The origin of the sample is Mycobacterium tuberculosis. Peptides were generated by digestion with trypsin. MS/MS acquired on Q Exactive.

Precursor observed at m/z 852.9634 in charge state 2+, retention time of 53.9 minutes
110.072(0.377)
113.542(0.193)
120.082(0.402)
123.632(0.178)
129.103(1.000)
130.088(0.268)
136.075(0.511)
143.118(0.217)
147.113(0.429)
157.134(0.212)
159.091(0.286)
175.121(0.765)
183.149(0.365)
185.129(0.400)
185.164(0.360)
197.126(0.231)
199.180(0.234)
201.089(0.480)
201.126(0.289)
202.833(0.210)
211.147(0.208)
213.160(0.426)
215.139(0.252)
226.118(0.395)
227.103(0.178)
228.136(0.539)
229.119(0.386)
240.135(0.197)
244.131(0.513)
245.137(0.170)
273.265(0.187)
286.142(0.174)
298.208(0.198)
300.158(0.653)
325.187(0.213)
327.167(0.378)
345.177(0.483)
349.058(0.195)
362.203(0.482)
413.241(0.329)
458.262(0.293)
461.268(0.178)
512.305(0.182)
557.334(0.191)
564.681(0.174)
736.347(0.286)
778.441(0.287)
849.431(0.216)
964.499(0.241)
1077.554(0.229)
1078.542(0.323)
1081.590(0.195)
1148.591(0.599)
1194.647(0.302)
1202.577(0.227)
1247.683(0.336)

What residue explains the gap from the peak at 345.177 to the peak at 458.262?
That is a gap of 113.085, so it matches leucine or isoleucine (L/I) (residue mass 113.084).

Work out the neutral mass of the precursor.
Evaluating 2 × (m/z − 1.00728) gives 1703.912 Da.

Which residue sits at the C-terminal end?
K (lysine).

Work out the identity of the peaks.
147.113: y1 +K
362.203: y4 +AGS
461.268: y5 +V
1077.554: y11
1148.591: y12 +A
1247.683: y13 +V
244.131: b2 +DK
345.177: b3 +T
458.262: b4 +I
557.334: b5 +V
129.103: y1-H2O
130.088: y1-NH3
226.118: b2-H2O
227.103: b2-NH3
327.167: b3-H2O
228.136: int. VAG
286.142: int. DLG
300.158: int. ALD
413.241: int. ALDL

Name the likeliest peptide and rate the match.
DKTIVALDLGSMVAGSK 0.99

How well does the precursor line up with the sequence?
Compared with the calculated m/z (852.9637), the error amounts to -0.3 ppm.

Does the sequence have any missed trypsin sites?
Yes, 1: after K2.

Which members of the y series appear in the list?
y1, y4, y5, y11, y12 and y13.